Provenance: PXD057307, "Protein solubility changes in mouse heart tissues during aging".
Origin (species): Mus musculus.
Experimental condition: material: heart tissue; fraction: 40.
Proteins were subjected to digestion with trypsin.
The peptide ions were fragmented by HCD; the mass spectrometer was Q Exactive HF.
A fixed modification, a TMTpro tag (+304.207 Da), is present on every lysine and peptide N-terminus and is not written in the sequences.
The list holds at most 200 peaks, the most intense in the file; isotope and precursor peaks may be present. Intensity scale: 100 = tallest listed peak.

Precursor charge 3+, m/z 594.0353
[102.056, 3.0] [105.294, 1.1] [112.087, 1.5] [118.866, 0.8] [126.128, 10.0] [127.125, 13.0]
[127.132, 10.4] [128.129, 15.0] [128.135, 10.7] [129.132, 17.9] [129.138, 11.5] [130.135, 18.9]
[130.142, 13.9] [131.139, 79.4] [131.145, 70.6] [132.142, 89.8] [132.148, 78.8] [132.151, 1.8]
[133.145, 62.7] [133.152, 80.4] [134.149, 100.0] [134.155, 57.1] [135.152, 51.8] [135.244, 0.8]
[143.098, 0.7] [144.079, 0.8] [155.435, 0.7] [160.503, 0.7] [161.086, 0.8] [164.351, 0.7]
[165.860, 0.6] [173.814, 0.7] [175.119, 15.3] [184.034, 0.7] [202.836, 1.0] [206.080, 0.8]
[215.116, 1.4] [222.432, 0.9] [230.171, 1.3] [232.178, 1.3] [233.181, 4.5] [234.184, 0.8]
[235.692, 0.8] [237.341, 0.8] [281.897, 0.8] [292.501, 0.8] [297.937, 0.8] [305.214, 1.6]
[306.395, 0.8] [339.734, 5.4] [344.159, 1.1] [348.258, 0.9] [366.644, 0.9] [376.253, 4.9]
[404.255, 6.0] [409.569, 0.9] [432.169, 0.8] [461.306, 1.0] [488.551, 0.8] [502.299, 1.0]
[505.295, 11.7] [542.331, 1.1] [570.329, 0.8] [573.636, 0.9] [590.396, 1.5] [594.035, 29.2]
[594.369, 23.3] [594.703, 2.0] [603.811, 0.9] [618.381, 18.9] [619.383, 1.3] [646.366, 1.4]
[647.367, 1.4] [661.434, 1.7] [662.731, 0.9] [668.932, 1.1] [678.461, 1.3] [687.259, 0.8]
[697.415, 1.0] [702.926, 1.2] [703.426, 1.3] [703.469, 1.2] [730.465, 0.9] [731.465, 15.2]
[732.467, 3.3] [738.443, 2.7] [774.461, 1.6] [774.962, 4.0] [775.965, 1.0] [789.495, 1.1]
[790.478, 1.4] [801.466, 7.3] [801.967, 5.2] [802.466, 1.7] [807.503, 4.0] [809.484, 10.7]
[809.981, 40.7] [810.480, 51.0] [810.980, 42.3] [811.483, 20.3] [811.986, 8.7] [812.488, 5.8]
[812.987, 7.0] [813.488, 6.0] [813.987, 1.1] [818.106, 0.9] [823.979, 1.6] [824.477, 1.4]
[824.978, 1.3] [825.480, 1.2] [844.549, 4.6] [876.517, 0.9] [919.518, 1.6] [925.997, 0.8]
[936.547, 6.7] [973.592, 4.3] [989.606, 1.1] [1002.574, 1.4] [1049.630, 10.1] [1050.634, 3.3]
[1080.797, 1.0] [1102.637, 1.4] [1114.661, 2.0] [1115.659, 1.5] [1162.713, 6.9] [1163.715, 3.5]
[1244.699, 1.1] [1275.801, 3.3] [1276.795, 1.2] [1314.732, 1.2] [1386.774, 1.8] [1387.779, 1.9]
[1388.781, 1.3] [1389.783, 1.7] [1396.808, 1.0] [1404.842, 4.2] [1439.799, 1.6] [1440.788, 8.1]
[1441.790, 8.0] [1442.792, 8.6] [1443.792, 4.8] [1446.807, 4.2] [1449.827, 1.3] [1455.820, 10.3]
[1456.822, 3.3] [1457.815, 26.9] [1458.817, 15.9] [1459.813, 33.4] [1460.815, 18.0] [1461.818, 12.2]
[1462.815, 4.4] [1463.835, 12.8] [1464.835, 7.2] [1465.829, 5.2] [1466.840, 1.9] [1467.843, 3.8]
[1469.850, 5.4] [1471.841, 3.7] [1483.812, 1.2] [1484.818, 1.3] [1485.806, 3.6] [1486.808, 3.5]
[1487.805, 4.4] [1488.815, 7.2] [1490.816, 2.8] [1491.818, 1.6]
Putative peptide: AELLLEEAKR (confidence 0.99)
PTMs: only the fixed ones | Monoisotopic mass: 1779.0751 Da | Mass error: +5.0 ppm | Bond coverage: 8 of 9 | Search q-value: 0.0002 | Protein's organism: Mus musculus | Order not shown by the fragments: A8-K9
Fragment assignments: 175.12 y1 +R; 678.46 y3 +AK; 339.73 y3^2; 807.50 y4 +E; 404.26 y4^2; 936.55 y5 +E; 1049.63 y6 +L; 1162.71 y7 +L; 1275.80 y8 +L; 1404.84 y9 +E; 702.93 y9^2; 376.25 b1 +A; 505.30 b2 +E; 618.38 b3 +L; 731.47 b4 +L; 844.55 b5 +L; 973.59 b6 +E; 1102.64 b7 +E; 590.40 y2-17; 661.43 y3-17; 789.50 y4-18; 790.48 y4-17; 919.52 y5-17; 348.26 a1; 703.47 a4; 594.04 parent^3; 102.06 Imm-E; 112.09 Imm-R-17; 305.21 cleaved tag; 126.13 reporter; 127.13 reporter; 127.13 reporter; 128.13 reporter; 128.14 reporter; 129.13 reporter; 129.14 reporter; 130.14 reporter; 130.14 reporter; 131.14 reporter; 131.15 reporter; 132.14 reporter; 132.15 reporter; 132.15 reporter; 133.15 reporter; 133.15 reporter; 134.15 reporter; 134.16 reporter; 135.15 reporter; 594.37 parent^3+i; 594.70 parent^3+2i; 619.38 b3+i; 703.43 y9^2+i; 732.47 b4+i; 1050.63 y6+i; 1163.72 y7+i; 1276.80 y8+i